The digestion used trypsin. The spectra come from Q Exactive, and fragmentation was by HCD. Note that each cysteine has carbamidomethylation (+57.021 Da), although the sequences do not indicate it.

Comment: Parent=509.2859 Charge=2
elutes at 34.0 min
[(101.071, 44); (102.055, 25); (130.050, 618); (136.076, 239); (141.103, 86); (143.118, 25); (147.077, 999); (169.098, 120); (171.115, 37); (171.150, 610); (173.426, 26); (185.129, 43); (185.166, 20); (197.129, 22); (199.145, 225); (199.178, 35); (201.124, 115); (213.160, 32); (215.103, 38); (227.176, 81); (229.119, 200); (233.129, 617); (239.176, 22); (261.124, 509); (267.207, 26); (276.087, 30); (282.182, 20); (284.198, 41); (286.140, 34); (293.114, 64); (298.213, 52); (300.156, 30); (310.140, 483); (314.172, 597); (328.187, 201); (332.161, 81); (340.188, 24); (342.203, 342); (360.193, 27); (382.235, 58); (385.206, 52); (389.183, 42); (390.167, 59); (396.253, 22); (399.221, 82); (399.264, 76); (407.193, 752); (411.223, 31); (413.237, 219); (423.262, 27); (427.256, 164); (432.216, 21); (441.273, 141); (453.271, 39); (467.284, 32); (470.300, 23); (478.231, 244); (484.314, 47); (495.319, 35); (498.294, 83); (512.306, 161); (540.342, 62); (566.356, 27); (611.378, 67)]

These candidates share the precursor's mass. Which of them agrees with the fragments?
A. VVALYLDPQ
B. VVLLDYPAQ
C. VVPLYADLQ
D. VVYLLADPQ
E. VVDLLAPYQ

E - VVDLLAPYQ.

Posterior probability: 99%
Marked peaks: 101.071: Imm-Q; 130.050: y1-NH3+; 136.076: Imm-Y; 141.103: AP-CO internal; 147.077: y1+; 169.098: AP internal; 171.150: a2+; 185.129: LA internal; 199.145: b2+; 201.124: DL-CO internal; 215.103: VD internal; 227.176: LL internal; 229.119: DL internal; 233.129: PY-CO internal; 261.124: PY internal; 282.182: LAP internal; 293.114: y2-NH3+; 298.213: LLA internal; 310.140: y2+; 314.172: b3+; 328.187: VDL internal; 332.161: APY internal; 342.203: DLL internal; 389.183: y3-H2O+; 390.167: y3-NH3+; 399.264: a4+; 407.193: y3+; 427.256: b4+; 441.273: VDLL internal; 478.231: y4+; 540.342: b5+; 611.378: b6+